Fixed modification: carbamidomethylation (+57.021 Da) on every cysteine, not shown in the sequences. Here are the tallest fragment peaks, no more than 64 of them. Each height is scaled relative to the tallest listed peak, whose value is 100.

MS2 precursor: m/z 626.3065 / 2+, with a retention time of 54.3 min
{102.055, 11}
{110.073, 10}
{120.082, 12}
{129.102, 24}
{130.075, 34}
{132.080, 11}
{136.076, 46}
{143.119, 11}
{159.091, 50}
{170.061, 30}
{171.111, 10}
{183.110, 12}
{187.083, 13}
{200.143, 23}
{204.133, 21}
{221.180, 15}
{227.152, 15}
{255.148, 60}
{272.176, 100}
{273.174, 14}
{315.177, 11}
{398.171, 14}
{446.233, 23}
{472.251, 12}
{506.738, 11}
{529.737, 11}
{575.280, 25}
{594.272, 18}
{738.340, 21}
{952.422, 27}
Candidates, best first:
1. WIDVYENQGK (confidence 99%)
Molecular formula: C57H82N14O18
Monoisotopic mass: 1250.5932 Da
Precursor error: +4.2 ppm
Explained intensity: 50%
Backbone bonds with an ion: 5 of 9
Taxon: Streptococcus pneumoniae
Observed mass: 1250.598 Da
Fragment ions: 102.055 = imm E, 129.102 = y1-H2O, 136.076 = imm Y, 159.091 = imm W, 204.133 = y2, 272.176 = a2, 446.233 = y4, 575.280 = y5, 738.340 = y6, 952.422 = y8

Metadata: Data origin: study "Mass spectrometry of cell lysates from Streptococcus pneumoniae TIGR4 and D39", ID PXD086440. The study's record names Streptococcus pneumoniae TIGR4 and Streptococcus pneumoniae D39. Recorded for this sample: strain: TIGR4; genotype: wild type; material: cell lysate; extract: size-exclusion fractions 4-5, >10 kDa, SDS-PAGE band. Enzymatic digestion was performed using trypsin. Which instrument? Q Exactive HF.